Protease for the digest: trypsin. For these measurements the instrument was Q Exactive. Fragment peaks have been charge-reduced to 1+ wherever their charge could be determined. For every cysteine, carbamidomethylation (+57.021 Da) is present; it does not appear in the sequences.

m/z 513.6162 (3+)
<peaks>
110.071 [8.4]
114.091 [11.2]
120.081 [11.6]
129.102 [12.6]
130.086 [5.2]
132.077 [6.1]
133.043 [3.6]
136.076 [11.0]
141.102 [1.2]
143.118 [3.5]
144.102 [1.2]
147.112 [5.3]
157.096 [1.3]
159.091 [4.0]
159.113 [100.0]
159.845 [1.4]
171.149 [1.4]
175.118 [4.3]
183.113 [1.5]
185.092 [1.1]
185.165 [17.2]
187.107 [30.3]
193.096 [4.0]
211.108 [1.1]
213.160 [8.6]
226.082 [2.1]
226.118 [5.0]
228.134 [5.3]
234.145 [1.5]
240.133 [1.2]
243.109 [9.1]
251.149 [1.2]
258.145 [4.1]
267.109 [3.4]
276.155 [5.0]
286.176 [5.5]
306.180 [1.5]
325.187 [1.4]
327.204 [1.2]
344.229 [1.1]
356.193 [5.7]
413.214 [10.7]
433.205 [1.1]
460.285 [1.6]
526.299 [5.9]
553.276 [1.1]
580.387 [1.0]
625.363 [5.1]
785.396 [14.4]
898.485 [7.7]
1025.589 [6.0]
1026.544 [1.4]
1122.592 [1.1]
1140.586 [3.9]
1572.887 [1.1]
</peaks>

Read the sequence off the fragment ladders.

Converting the precursor at m/z 513.6162 (3+) to neutral mass gives 1537.827 Da.

We read the y series from the C-terminus, starting from water plus a proton (19.018):
y1 147.112: +128.094 = K
y2 276.155: +129.043 = E
y3 413.214: +137.059 = H
y4 526.299: +113.085 = L/I
y5 625.363: +99.064 = V
y6 785.396: +160.033 = C(+57.02)
y7 898.485: +113.089 = L/I
y8 1026.544: +128.059 = Q
y9 1140.586: +114.042 = N
From the last y ion up to MH+: 398.25 = unidentified residues

Start at 1.007 (a proton) and follow the b series from the N-terminus:
b2 187.107: +186.100 = possibly S + V
b3 286.176: +99.069 = V

b 286.176 plus y 1140.586 differs from the neutral mass plus two protons by 113.08 = L/I

So far the sequence reads [gap 186.100]VLNQLCVLHEK, with masses in place of the unread parts. Each L may be isoleucine.

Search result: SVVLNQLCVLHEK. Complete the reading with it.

SV accounts for the 186.100 gap (calc. 186.100).
Peptide mass: 1537.829 Da (calculated).

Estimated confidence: secure, 99%
What each peak is: [(110.071, "imm. H"), (129.102, "y1-H2O+"), (130.086, "y1-NH3+"), (133.043, "imm. C(cam)"), (147.112, "y1+"), (159.113, "a2+"), (185.165, "VL-CO internal"), (187.107, "b2+"), (213.160, "VL internal"), (228.134, "LN internal"), (243.109, "NQ internal"), (251.149, "LH internal"), (258.145, "y2-H2O+"), (267.109, "HE internal"), (276.155, "y2+"), (286.176, "b3+"), (327.204, "VLN internal"), (356.193, "LNQ internal"), (413.214, "y3+"), (526.299, "y4+"), (625.363, "y5+"), (785.396, "y6+"), (898.485, "y7+"), (1026.544, "y8+"), (1140.586, "y9+")]